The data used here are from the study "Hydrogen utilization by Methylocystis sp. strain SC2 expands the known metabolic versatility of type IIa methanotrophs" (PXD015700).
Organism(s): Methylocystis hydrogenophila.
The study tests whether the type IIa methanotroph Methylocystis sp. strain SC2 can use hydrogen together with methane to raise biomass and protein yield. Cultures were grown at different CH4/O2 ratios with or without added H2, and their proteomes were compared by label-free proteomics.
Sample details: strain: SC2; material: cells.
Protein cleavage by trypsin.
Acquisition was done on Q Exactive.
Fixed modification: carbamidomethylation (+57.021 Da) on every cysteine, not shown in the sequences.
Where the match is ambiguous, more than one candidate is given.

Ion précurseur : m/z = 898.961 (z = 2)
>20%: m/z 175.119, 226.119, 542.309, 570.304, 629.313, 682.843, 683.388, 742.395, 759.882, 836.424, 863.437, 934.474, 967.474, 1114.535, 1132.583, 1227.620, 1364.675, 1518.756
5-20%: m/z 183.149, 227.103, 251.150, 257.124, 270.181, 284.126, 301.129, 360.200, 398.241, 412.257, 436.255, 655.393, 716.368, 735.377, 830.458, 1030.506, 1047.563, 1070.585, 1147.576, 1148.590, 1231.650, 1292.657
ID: VGLYHLFMTSWSSIR
Conf.: high, 99%
Lower-ranked matches: n/a
Formula: C84H125N21O21S; Explained intensity: 47%; Bond coverage: 8 of 14; Order taken from the database: V1-L3, S10-I14
Matched peaks:
mz,ion
1114.535,y9
1227.620,y10
967.474,y8
683.388,b6
570.304,b5
682.843,y11(2+)
1364.675,y11
836.424,y7
542.309,a5
175.119,y1
251.150,int(HL)
270.181,b3
655.393,a6
301.129,int(YH)
830.458,b7
735.377,y6